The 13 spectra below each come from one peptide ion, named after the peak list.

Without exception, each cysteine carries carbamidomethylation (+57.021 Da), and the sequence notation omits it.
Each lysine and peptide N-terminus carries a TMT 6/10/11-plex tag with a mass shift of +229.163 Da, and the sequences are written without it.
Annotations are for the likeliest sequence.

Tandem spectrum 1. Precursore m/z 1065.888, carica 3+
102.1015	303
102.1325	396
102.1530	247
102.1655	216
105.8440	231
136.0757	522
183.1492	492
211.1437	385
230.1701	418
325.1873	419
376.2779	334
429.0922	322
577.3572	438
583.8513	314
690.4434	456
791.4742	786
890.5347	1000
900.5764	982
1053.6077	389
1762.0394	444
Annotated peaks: 376.2779 -> y1 +K, 577.3572 -> y3 +SN, 690.4434 -> y4 +L, 900.5764 -> y6 +PI, 791.4742 -> b4, 890.5347 -> b5 +V, 1053.6077 -> b6 +Y, 136.0757 -> imm(Y)
Rank 1: YVWLVYEQEQPLNCDEPILSNK
Confidence: 0.90
Chemical formula: C140[13C]8H225N31[15N]2O43S
Bond coverage: 7 of 21
Organism: Rattus norvegicus

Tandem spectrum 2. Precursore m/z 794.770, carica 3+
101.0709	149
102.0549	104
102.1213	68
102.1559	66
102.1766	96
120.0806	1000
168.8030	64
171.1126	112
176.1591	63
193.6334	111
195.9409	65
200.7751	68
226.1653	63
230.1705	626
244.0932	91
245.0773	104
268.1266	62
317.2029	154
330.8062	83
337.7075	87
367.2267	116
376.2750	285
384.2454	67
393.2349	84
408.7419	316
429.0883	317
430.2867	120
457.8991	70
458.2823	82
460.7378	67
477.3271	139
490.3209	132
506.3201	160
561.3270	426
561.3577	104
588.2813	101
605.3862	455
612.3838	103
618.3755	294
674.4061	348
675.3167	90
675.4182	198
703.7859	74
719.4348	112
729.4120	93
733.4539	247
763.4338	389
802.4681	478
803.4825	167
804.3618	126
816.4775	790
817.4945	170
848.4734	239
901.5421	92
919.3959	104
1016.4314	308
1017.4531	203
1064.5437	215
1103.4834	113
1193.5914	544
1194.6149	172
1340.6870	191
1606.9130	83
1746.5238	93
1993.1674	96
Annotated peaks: 376.2750 -> y1 +K, 490.3209 -> y2 +N, 561.3577 -> y3 +A, 618.3755 -> y4 +G, 719.4348 -> y5 +T, 816.4775 -> y6 +P, 408.7419 -> y6^2, 393.2349 -> b1 +Y, 506.3201 -> b2 +L, 605.3862 -> b3 +V, 733.4539 -> b4 +Q, 848.4734 -> b5 +D, 1064.5437 -> b7 +TD, 1193.5914 -> b8 +E, 244.0932 -> int(QD), 245.0773 -> int(DE), 101.0709 -> imm(Q), 102.0549 -> imm(E), 120.0806 -> imm(F), 230.1705 -> intact tag
Rank 1: YLVQDTDEFILPTGANK
Confidence: 0.99
Chemical formula: C103[13C]8H174N22[15N]2O33
Bond coverage: 13 of 16

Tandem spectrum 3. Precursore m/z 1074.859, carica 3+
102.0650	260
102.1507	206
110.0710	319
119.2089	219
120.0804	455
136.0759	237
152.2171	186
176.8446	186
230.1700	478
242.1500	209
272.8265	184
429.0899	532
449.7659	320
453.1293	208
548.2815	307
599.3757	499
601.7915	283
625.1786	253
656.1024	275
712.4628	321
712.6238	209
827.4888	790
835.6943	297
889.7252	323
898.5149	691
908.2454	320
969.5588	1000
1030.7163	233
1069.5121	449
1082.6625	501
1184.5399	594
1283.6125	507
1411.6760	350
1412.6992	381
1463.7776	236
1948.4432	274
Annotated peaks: 548.2815 -> y5, 1069.5121 -> y10, 1184.5399 -> y11 +D, 1283.6125 -> y12 +V, 1411.6760 -> y13 +Q, 599.3757 -> b4, 712.4628 -> b5 +L, 827.4888 -> b6 +D, 898.5149 -> b7 +A, 969.5588 -> b8 +A, 1082.6625 -> b9 +L, 120.0804 -> imm(F), 230.1700 -> intact tag
Rank 1: VQAALDAALQDEDEIQVDASSFESTANR
Confidence: 0.90
Chemical formula: C132[13C]4H217N36[15N]O53
Bond coverage: 11 of 27
Organism: Rattus norvegicus

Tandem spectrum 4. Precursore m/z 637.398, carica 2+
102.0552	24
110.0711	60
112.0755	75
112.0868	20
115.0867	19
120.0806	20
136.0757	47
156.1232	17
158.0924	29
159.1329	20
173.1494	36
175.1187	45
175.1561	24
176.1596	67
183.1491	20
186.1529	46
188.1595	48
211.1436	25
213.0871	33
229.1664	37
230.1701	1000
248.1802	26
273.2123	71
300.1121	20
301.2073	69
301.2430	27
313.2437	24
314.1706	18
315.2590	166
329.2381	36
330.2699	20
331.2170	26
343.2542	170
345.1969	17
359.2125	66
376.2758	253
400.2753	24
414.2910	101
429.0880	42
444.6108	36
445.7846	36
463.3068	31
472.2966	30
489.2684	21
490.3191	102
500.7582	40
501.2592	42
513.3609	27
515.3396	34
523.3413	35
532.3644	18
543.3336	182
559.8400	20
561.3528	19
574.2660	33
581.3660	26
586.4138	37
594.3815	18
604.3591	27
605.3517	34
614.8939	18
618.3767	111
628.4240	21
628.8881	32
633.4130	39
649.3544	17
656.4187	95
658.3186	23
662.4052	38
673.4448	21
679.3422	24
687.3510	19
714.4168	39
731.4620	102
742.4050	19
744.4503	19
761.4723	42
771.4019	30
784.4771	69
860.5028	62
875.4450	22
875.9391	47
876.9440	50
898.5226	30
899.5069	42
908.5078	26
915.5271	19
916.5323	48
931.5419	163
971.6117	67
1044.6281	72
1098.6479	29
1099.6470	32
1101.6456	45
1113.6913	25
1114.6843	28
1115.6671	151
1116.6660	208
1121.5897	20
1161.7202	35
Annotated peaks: 376.2758 -> y1 +K, 490.3191 -> y2 +N, 618.3767 -> y3 +Q, 731.4620 -> y4 +L, 860.5028 -> y5 +E, 931.5419 -> y6 +A, 343.2542 -> b1 +I, 414.2910 -> b2 +A, 543.3336 -> b3 +E, 656.4187 -> b4 +L, 784.4771 -> b5 +Q, 898.5226 -> b6 +N, 315.2590 -> a1, 515.3396 -> a3, 628.4240 -> a4, 628.8881 -> prec-NH3^2, 314.1706 -> int(AEL), 102.0552 -> imm(E), 230.1701 -> intact tag
Rank 1: IAELQNK
Confidence: 0.99
Chemical formula: C51[13C]8H102N12[15N]2O16
Bond coverage: 6 of 6
Organism: Rattus norvegicus

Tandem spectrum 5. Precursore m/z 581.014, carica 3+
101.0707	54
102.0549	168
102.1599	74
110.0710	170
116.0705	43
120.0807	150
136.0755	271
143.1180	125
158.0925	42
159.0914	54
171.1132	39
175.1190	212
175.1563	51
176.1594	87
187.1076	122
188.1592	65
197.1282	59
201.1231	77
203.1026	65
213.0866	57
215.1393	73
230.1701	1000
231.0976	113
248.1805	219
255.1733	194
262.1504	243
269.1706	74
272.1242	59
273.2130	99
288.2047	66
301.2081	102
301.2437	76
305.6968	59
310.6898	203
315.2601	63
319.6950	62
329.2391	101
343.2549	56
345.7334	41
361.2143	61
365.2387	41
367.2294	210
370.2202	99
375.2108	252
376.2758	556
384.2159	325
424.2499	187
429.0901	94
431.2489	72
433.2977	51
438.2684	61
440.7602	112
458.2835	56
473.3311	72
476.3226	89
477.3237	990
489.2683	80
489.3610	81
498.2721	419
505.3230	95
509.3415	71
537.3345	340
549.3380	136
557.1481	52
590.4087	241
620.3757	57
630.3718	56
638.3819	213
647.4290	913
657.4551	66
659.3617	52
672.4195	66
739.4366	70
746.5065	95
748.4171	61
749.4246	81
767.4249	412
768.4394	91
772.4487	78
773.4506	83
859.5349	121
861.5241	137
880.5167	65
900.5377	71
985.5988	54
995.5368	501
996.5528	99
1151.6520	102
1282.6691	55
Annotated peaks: 376.2758 -> y1 +K, 477.3237 -> y2 +T, 590.4087 -> y3 +I, 647.4290 -> y4 +G, 861.5241 -> y6 +DV, 367.2294 -> b1 +H, 424.2499 -> b2 +G, 537.3345 -> b3 +L, 269.1706 -> b3^2, 638.3819 -> b4 +T, 319.6950 -> b4^2, 767.4249 -> b5 +E, 384.2159 -> b5^2, 880.5167 -> b6 +L, 440.7602 -> b6^2, 995.5368 -> b7 +D, 498.2721 -> b7^2, 365.2387 -> y5-NH3^2, 620.3757 -> b4-H2O, 310.6898 -> b4-H2O^2, 375.2108 -> b5-H2O^2, 489.2683 -> b7-H2O^2, 509.3415 -> a3, 143.1180 -> int(GL-CO), 171.1132 -> int(GL), 197.1282 -> int(LT-H2O), 203.1026 -> int(TE-CO), 213.0866 -> int(TE-H2O), 215.1393 -> int(LT), 231.0976 -> int(TE), 272.1242 -> int(DVG), 102.0549 -> imm(E), 110.0710 -> imm(H), 230.1701 -> intact tag
Rank 1: HGLTELDVGITK
Confidence: 0.99
Chemical formula: C72[13C]8H135N17[15N]2O23
Bond coverage: 11 of 11
Organism: Rattus norvegicus

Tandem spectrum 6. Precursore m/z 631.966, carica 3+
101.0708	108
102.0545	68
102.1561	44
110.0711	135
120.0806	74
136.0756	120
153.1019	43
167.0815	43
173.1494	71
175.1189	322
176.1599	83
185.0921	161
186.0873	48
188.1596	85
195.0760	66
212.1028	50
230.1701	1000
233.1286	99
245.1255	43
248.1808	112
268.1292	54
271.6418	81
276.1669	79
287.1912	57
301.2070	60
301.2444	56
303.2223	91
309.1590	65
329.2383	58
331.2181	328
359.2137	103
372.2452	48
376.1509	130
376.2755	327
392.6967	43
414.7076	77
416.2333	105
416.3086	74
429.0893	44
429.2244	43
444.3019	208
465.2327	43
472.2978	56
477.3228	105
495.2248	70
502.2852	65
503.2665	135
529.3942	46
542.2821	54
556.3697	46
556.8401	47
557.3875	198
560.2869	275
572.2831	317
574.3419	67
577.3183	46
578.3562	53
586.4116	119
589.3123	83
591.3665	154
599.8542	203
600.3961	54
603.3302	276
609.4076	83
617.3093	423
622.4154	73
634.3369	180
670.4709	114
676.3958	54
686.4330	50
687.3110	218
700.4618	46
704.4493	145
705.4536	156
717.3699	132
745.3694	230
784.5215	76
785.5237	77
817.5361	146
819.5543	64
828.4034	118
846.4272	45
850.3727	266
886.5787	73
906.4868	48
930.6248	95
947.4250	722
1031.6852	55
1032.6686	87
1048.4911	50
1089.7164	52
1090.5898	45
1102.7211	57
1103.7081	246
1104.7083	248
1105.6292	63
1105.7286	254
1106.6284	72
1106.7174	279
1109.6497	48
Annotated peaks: 175.1189 -> y1 +R, 572.2831 -> y4 +FYS, 687.3110 -> y5 +D, 850.3727 -> y6 +Y, 947.4250 -> y7 +P, 287.1912 -> b1 +G, 416.2333 -> b2 +E, 503.2665 -> b3 +S, 560.2869 -> b4 +G, 617.3093 -> b5 +G, 745.3694 -> b6 +Q, 245.1255 -> y2-NH3, 542.2821 -> b4-H2O, 828.4034 -> b7-H2O, 589.3123 -> a5, 717.3699 -> a6, 376.1509 -> int(PYD), 101.0708 -> imm(Q), 102.0545 -> imm(E), 120.0806 -> imm(F), 136.0756 -> imm(Y), 230.1701 -> intact tag
Rank 1: GESGGQTTPYDFYSR
Confidence: 0.99
Chemical formula: C80[13C]4H121N20[15N]O29
Bond coverage: 11 of 14

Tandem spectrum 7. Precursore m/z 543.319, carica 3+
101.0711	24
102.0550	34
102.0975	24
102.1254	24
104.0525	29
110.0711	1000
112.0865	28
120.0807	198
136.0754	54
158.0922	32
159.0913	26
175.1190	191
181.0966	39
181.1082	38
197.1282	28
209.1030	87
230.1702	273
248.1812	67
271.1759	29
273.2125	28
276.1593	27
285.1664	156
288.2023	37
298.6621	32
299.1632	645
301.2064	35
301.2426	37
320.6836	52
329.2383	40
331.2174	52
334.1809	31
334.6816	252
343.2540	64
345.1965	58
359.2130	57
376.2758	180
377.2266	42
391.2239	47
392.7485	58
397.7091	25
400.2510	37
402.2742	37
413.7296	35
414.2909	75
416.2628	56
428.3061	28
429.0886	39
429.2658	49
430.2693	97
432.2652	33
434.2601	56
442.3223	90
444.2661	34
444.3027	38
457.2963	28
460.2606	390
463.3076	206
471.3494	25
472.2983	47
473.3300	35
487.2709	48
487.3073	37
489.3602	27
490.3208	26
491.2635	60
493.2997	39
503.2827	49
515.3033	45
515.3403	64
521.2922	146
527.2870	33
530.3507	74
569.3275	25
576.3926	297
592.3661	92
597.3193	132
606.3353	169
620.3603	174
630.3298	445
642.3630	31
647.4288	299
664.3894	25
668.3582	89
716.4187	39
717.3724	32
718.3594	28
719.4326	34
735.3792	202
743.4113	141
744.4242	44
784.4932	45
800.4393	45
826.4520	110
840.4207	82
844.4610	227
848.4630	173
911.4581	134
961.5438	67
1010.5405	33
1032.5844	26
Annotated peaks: 376.2758 -> y1 +K, 463.3076 -> y2 +S, 576.3926 -> y3 +L, 647.4288 -> y4 +A, 784.4932 -> y5 +H, 392.7485 -> y5^2, 345.1965 -> b1 +D, 444.2661 -> b2 +V, 515.3033 -> b3 +A, 630.3298 -> b4 +D, 743.4113 -> b5 +I, 844.4610 -> b6 +T, 491.2635 -> b7^2 +H, 826.4520 -> b6-H2O, 487.3073 -> a3, 110.0711 -> imm(H), 230.1702 -> intact tag
Rank 1: DVADITHALSK
Confidence: 0.99
Chemical formula: C66[13C]8H124N16[15N]2O22
Bond coverage: 10 of 10

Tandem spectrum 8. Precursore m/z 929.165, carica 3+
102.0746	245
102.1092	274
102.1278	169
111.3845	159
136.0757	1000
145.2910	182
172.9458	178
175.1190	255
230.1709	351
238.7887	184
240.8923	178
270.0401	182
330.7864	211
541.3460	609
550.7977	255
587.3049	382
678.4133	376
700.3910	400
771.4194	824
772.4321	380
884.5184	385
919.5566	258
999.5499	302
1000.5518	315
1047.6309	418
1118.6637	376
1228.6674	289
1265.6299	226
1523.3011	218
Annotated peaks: 175.1190 -> y1 +R, 541.3460 -> y5, 678.4133 -> y6 +H, 919.5566 -> y8 +QI, 1047.6309 -> y9 +Q, 1118.6637 -> y10 +A, 587.3049 -> b3 +QDN, 700.3910 -> b4 +L, 771.4194 -> b5 +A, 884.5184 -> b6 +I, 999.5499 -> b7 +D, 1228.6674 -> b9 +TQ, 136.0757 -> imm(Y), 230.1709 -> intact tag, 1000.5518 -> b7 iso1
Rank 1: QDNLAIDTQYYLAQQIHPVVAR
Confidence: 0.90
Chemical formula: C122[13C]4H198N33[15N]O37
Bond coverage: 12 of 21

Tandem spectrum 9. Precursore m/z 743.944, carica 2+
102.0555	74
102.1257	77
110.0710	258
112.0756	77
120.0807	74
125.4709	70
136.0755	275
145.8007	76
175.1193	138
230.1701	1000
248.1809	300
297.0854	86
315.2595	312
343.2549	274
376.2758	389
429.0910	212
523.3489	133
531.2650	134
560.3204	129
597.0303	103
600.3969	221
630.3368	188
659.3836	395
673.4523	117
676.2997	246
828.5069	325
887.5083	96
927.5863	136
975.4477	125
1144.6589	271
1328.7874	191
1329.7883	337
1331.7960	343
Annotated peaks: 175.1193 -> y1 +R, 560.3204 -> y5, 659.3836 -> y6 +V, 887.5083 -> y8 +LD, 1144.6589 -> y11 +GSI, 343.2549 -> b1 +I, 600.3969 -> b4 +GSI, 828.5069 -> b6 +LD, 927.5863 -> b7 +V, 315.2595 -> a1, 230.1701 -> intact tag
Rank 1: IGSILDVVQTGR
Confidence: 0.90
Chemical formula: C62[13C]4H116N17[15N]O20
Bond coverage: 5 of 11
Organism: Rattus norvegicus

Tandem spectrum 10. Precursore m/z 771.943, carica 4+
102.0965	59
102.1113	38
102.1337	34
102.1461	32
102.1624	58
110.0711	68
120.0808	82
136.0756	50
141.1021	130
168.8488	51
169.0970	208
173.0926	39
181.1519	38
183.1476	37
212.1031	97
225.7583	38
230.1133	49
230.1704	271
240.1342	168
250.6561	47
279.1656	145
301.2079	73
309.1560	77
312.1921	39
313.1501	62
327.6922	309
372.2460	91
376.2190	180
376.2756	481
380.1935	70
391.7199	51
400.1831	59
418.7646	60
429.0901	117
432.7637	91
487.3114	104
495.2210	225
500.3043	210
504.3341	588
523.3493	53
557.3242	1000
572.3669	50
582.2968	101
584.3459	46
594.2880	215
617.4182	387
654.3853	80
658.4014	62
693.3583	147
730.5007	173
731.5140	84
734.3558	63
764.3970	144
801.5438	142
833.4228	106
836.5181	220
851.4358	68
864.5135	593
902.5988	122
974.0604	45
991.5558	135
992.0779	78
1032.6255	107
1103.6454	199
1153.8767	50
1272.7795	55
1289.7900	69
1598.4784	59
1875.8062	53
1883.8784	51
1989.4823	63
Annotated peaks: 376.2756 -> y1 +K, 504.3341 -> y2 +Q, 617.4182 -> y3 +L, 730.5007 -> y4 +L, 801.5438 -> y5 +A, 902.5988 -> y6 +T, 991.5558 -> y17^2, 301.2079 -> b1 +A, 372.2460 -> b2 +A, 500.3043 -> b3 +Q, 557.3242 -> b4 +G, 654.3853 -> b5 +P, 864.5135 -> b7 +PL, 1103.6454 -> b10 +PAA, 487.3114 -> y2-NH3, 836.5181 -> a7, 141.1021 -> int(PA-CO), 169.0970 -> int(PA), 173.0926 -> int(TA), 212.1031 -> int(PN), 230.1133 -> int(TQ), 240.1342 -> int(PAA), 309.1560 -> int(PPN), 380.1935 -> int(QGPP), 400.1831 -> int(NADV), 495.2210 -> int(PPNAD), 594.2880 -> int(PPNADV), 230.1704 -> intact tag
Rank 1: AAQGPPLPAAPPNADVVASTQTALLQK
Confidence: 0.99
Chemical formula: C132[13C]8H232N34[15N]2O41
Bond coverage: 13 of 26
Organism: Rattus norvegicus

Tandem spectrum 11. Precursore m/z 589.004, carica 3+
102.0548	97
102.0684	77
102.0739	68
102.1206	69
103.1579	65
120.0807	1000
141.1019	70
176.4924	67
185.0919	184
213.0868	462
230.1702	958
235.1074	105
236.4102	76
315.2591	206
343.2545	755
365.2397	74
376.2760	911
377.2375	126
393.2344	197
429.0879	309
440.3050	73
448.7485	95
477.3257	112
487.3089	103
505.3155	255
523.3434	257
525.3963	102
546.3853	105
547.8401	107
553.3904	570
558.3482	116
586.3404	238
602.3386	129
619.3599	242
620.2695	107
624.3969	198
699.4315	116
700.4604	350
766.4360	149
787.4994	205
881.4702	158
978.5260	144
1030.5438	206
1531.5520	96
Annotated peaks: 376.2760 -> y1 +K, 505.3155 -> y2 +E, 619.3599 -> y3 +N, 766.4360 -> y4 +F, 881.4702 -> y5 +D, 978.5260 -> y6 +P, 343.2545 -> b1 +I, 440.3050 -> b2 +P, 553.3904 -> b3 +L, 700.4604 -> b4 +F, 787.4994 -> b5 +S, 487.3089 -> y2-H2O, 602.3386 -> y3-NH3, 315.2591 -> a1, 525.3963 -> a3, 185.0919 -> int(SP), 213.0868 -> int(PD), 235.1074 -> int(FS), 102.0548 -> imm(E), 120.0807 -> imm(F), 230.1702 -> intact tag
Rank 1: IPLFSPDFNEK
Confidence: 0.99
Chemical formula: C78[13C]8H131N15[15N]2O22
Bond coverage: 10 of 10
Organism: Rattus norvegicus

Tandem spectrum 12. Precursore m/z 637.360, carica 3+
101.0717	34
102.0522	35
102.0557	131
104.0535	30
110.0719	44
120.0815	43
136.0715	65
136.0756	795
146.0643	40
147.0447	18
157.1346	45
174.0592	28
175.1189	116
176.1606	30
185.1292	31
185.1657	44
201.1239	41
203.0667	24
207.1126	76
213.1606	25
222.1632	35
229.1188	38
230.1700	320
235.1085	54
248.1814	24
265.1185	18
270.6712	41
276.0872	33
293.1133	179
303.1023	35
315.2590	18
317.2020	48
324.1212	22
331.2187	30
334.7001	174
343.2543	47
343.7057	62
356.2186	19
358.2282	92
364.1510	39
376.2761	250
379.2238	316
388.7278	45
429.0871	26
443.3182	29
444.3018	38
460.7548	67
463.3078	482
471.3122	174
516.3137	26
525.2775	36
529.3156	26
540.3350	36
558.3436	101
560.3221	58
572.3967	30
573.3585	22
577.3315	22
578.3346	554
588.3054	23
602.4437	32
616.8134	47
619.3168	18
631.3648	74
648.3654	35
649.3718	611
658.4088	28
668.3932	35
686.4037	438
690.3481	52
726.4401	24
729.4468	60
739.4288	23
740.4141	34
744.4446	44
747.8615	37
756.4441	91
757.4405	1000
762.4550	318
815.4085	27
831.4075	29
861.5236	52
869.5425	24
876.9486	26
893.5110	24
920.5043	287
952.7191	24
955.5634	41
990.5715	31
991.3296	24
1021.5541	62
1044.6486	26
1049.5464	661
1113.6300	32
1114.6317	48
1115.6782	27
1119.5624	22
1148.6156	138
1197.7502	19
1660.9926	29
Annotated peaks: 376.2761 -> y1 +K, 463.3078 -> y2 +S, 578.3346 -> y3 +D, 649.3718 -> y4 +A, 762.4550 -> y5 +L, 861.5236 -> y6 +V, 990.5715 -> y7 +E, 358.2282 -> b1 +Q, 471.3122 -> b2 +I, 558.3436 -> b3 +S, 686.4037 -> b4 +Q, 757.4405 -> b5 +A, 920.5043 -> b6 +Y, 1049.5464 -> b7 +E, 1148.6156 -> b8 +V, 560.3221 -> y3-H2O, 631.3648 -> y4-H2O, 744.4446 -> y5-H2O, 540.3350 -> b3-H2O, 668.3932 -> b4-H2O, 739.4288 -> b5-H2O, 740.4141 -> b5-NH3, 443.3182 -> a2, 658.4088 -> a4, 729.4468 -> a5, 1021.5541 -> a7, 157.1346 -> int(LA-CO), 185.1292 -> int(LA), 185.1657 -> int(VL-CO), 201.1239 -> int(IS), 203.0667 -> int(DS), 207.1126 -> int(AY-CO), 213.1606 -> int(VL), 229.1188 -> int(EV), 235.1085 -> int(AY), 265.1185 -> int(YE-CO), 293.1133 -> int(YE), 364.1510 -> int(AYE), 101.0717 -> imm(Q), 102.0557 -> imm(E), 136.0756 -> imm(Y), 230.1700 -> intact tag
Rank 1: QISQAYEVLADSK
Confidence: 0.99
Chemical formula: C79[13C]8H142N18[15N]2O27
Bond coverage: 12 of 12
Organism: Rattus norvegicus

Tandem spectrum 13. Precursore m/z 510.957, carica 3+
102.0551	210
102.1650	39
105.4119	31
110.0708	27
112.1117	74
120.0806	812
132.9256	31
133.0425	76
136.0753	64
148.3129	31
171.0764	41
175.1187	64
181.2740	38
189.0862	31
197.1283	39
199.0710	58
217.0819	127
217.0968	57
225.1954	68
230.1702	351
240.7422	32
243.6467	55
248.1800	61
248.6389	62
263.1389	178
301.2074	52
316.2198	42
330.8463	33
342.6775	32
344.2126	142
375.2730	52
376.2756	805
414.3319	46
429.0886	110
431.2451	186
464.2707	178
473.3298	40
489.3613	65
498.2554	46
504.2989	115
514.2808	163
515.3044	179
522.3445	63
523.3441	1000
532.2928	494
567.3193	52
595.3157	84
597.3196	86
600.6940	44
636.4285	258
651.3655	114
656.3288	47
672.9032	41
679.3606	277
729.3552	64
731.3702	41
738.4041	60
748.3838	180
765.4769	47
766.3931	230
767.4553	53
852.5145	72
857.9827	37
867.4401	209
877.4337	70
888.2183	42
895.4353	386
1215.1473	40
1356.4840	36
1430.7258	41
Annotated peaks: 376.2756 -> y1 +K, 523.3441 -> y2 +F, 636.4285 -> y3 +L, 765.4769 -> y4 +E, 344.2126 -> b1 +N, 431.2451 -> b2 +S, 532.2928 -> b3 +T, 679.3606 -> b4 +F, 766.3931 -> b5 +S, 895.4353 -> b6 +E, 514.2808 -> b3-H2O, 748.3838 -> b5-H2O, 316.2198 -> a1, 504.2989 -> a3, 651.3655 -> a4, 867.4401 -> a6, 171.0764 -> int(ST-H2O), 189.0862 -> int(ST), 199.0710 -> int(SE-H2O), 217.0819 -> int(SE), 102.0551 -> imm(E), 120.0806 -> imm(F), 230.1702 -> intact tag
Rank 1: NSTFSELFK
Confidence: 0.99
Chemical formula: C65[13C]8H113N13[15N]2O20
Bond coverage: 8 of 8
Organism: Rattus norvegicus

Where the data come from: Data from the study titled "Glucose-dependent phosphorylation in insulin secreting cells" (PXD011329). Material from Rattus norvegicus was analysed. The study asks how glucose stimulation changes protein phosphorylation and kinase activity over time in insulin-secreting rat beta-cells. INS-1E cells were exposed to high glucose (16.7 mM) or kept at low glucose (2.5 mM) for 5, 30 and 60 min. Samples were TMT10plex-multiplexed, so each run holds several conditions, and both phospho-enriched and non-enriched fractions were analysed. RIPA lysis, TCEP reduction, iodoacetamide alkylation, methanol/chloroform precipitation, trypsin/LysC digestion, TMT10plex labelling and pooling, TiO2 phosphopeptide enrichment; nano RP-LC MS/MS on an LTQ Orbitrap Elite with C18 PepMap columns. Protease used: trypsin. The data come from LTQ Orbitrap Elite.